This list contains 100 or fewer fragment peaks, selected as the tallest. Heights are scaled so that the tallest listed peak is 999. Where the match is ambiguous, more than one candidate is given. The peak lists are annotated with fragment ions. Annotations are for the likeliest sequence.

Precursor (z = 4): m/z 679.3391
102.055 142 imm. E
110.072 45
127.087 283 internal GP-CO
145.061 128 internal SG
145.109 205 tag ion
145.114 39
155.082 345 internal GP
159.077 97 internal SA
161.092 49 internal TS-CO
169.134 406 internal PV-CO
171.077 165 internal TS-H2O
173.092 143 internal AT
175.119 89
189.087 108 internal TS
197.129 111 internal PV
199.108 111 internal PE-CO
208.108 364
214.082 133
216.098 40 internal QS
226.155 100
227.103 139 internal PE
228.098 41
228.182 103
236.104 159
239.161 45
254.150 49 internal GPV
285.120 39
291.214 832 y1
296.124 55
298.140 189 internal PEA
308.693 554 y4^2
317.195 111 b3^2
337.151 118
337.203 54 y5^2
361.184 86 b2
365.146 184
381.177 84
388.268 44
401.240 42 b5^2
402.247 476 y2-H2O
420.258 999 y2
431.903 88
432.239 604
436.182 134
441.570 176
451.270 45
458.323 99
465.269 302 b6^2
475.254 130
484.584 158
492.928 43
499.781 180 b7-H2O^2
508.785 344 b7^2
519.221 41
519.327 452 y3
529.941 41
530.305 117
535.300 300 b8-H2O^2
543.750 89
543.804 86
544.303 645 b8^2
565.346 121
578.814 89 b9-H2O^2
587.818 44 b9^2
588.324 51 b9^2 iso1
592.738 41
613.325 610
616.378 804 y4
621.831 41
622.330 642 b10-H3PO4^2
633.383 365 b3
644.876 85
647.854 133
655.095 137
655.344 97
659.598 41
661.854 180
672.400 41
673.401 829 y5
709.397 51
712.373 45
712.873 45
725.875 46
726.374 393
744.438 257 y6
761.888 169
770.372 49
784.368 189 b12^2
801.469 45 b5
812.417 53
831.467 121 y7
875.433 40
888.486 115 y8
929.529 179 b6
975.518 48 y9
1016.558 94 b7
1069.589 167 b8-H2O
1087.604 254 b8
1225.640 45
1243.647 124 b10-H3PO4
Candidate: (itraq4)-SEK(itraq4)PAQSASS(ph)PEATSGSAGPVEK(itraq4) (confidence 0.80); else (itraq4)-SEK(itraq4)PAQSAS(ph)SPEATSGSAGPVEK(itraq4) (confidence 0.20)
The peaks do not settle the modification site.
Source protein: Histone-lysine N-methyltransferase NSD3 (Nsd3, Q6P2L6); Position in protein: 552-574; Observed mass: 2713.327 Da

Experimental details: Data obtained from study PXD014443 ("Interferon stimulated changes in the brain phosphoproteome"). Organism(s): Mus musculus. Experimental condition: material: primary astrocytes; extract: singly phosphorylated peptides; fraction: 2. The peptides result from digestion with trypsin. Spectra from Q Exactive.